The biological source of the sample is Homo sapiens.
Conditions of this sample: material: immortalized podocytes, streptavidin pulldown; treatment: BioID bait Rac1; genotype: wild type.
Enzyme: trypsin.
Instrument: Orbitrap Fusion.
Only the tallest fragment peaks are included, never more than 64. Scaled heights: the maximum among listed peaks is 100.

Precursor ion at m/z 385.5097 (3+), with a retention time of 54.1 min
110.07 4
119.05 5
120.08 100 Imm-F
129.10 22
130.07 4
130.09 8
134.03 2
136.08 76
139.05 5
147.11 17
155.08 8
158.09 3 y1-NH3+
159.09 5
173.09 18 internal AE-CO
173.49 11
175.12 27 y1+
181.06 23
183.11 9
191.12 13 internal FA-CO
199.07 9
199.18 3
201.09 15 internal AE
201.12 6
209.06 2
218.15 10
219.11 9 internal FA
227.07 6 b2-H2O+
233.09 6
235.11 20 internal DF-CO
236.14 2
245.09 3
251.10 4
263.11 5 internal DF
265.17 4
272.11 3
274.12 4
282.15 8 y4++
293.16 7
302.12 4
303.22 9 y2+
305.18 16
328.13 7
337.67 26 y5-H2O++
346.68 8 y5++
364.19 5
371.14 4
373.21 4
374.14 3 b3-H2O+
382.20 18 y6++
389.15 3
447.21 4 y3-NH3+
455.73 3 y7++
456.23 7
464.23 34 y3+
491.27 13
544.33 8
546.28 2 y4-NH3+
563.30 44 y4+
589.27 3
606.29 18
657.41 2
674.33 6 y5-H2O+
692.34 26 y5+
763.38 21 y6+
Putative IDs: {"EDFAEVC(cm)KR": 0.99}
Chemical formula: C48H75N13O18S; Calculated mass: 1153.5074 Da; Mass error: -0.1 ppm; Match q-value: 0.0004; Source protein: Multiple myeloma tumor-associated protein 2 (MMTAG2, Q9BU76); Organism: Homo sapiens; Measured neutral mass: 1153.507 Da; Order not shown by the fragments: E1-D2